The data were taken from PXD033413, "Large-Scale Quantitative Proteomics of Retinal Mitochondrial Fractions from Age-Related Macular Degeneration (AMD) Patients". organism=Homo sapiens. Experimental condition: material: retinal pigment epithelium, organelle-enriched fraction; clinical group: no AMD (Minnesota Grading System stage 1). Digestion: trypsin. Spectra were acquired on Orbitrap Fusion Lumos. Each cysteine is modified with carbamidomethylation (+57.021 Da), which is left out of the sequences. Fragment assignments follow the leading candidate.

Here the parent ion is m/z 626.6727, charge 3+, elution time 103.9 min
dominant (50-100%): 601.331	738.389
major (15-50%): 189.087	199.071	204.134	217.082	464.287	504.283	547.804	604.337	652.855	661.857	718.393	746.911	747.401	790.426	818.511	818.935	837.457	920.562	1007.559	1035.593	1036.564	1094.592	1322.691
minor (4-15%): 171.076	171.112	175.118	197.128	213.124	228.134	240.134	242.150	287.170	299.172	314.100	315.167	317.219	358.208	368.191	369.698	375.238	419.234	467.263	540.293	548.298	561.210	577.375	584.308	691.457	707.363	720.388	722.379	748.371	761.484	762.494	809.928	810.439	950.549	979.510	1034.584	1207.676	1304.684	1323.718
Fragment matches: y1 175.118; y3 375.238; y4 504.283; y5 601.331; y6 738.389; y6^2+ 369.698; y7 837.457; y7^2+ 419.234; y8 950.549; y9 1007.559; y10 1094.592; y10^2+ 547.804; y11 1207.676; y11^2+ 604.337; y12 1322.691; y12^2+ 661.857; y13^2+ 718.393; y14^2+ 746.911; y15^2+ 790.426; y16^2+ 818.935; b3 242.150; b4 299.172; y3-17 358.208; y5-17 584.308; y6-18 720.388; y8-17^2+ 467.263; y12-18 1304.684; y12-18^2+ 652.855; y16-18^2+ 809.928; b5-18 368.191; internal-GL 171.112; internal-GLG 228.134; internal-GLGS 315.167
Top hit: AGLGSGLS[Formyl]LSGLVHPELSR (90%)
Elemental formula: C81H136N24O27
Precursor error: -2.3 ppm
Matched intensity: 62%
Cleavages seen: 15 of 18
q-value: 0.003
Protein: Very long-chain specific acyl-CoA dehydrogenase, mitochondrial (ACADVL, P49748)
Protein positions: 513-531
Protein's organism: Homo sapiens